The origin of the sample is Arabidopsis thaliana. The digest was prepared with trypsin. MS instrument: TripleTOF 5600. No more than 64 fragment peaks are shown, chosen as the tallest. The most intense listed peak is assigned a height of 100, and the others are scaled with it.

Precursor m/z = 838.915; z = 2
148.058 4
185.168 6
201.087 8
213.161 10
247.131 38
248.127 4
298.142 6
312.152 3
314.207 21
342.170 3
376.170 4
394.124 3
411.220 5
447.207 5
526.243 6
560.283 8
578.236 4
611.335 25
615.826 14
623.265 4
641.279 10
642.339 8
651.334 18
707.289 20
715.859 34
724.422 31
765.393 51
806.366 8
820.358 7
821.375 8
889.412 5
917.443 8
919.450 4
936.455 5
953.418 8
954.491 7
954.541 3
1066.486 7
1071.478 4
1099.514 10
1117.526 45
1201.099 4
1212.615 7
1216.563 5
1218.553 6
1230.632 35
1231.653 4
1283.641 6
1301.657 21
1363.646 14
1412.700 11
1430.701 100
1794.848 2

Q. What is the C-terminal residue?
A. Glutamate [E].

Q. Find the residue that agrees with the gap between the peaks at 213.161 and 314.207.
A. The residue matching the gap of 101.046 is threonine (T), residue mass 101.048.

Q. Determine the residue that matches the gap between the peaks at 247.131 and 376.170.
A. That is a gap of 129.039, so it matches glutamate (E) (residue mass 129.043).

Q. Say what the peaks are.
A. 148.058 y1 +E, 247.131 y2 +V, 376.170 y3 +E, 447.207 y4 +A, 560.283 y5 +L, 953.418 y8 +DDY, 1066.486 y9 +I, 1363.646 y12 +PAE, 213.161 b2 +VL, 314.207 b3 +T, 611.335 b6 +PAE, 724.422 b7 +I, 954.491 b9 +DD, 1117.526 b10 +Y, 1230.632 b11 +L, 1301.657 b12 +A, 1430.701 b13 +E, 820.358 y7-H2O, 936.455 b9-H2O, 1099.514 b10-H2O, 1212.615 b11-H2O, 1283.641 b12-H2O, 1412.700 b13-H2O, 185.168 a2, 201.087 internal AE, 394.124 internal DDY, 411.220 internal PAEI, 641.279 internal PAEIDD

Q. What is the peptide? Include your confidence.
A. VLTPAEIDDYLAEVE
How sure: 99%

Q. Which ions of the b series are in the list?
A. b2, b3, b6, b7, b9, b10, b11, b12 and b13.